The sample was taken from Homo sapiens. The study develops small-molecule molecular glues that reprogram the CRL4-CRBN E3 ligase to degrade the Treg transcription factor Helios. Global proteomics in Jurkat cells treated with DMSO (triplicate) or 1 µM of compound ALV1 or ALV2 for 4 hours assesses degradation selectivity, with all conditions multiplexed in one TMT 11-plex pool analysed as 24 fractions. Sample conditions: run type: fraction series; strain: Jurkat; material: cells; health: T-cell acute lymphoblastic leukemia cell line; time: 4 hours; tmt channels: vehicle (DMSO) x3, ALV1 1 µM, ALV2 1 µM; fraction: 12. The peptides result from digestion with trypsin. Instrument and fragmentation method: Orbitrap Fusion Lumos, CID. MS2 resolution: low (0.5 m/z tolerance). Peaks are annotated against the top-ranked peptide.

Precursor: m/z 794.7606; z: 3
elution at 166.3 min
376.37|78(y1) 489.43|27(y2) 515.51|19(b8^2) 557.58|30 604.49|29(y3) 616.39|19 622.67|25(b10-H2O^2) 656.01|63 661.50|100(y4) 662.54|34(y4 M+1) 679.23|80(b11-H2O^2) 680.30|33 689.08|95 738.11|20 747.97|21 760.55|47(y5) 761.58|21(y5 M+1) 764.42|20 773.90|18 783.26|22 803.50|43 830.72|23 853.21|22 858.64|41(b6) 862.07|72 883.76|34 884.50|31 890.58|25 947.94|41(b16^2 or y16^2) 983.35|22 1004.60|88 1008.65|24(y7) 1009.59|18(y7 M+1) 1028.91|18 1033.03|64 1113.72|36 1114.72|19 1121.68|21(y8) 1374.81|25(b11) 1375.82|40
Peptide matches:
1. [+229.1629]-EELGTVNGMTITM[+15.9949]VGDLK[+229.1629] - 99%
Modifications: a TMT 6/10/11-plex tag on the N-terminus, oxidation on M13 and a TMT 6/10/11-plex tag on K18 | Molecular formula: C96[13C]8H178N22[15N]2O34S2 | Bonds covered: 9 of 17 | Organism: Homo sapiens